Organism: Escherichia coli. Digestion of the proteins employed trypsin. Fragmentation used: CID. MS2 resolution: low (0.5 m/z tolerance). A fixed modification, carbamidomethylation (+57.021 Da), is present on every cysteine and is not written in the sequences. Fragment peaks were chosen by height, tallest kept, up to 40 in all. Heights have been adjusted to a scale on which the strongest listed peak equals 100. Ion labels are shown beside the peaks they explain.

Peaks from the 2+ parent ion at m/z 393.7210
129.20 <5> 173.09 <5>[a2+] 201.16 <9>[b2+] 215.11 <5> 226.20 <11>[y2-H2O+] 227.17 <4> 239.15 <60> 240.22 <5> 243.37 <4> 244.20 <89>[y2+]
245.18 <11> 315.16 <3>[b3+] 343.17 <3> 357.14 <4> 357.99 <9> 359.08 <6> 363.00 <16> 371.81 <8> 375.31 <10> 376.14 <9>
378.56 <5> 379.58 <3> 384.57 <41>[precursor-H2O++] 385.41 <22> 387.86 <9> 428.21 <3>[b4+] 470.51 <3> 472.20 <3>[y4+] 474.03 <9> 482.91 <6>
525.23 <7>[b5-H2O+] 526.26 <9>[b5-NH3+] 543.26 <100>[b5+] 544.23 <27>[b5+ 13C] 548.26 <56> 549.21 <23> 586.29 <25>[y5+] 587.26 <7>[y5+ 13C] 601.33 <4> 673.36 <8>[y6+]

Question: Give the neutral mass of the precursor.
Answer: Subtract 1.00728 from the m/z and multiply the result by 2: 785.427 Da.

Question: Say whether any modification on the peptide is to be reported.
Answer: No, none.

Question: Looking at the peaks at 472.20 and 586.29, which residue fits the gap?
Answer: It works out to 114.09, which fits asparagine (N) (residue mass 114.04).

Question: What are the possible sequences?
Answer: LSNLDPK [confident]

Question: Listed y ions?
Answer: y2, y4, y5 and y6.

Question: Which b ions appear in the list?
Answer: b2, b3, b4 and b5.

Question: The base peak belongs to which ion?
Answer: The peak at m/z 543.26 belongs to b5+, i.e. the first 5 residues (LSNLD), charge 1+.

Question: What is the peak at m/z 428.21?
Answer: Ion: b4+. m/z: 428.21. Corresponds to the first 4 residues (LSNL), charge 1+.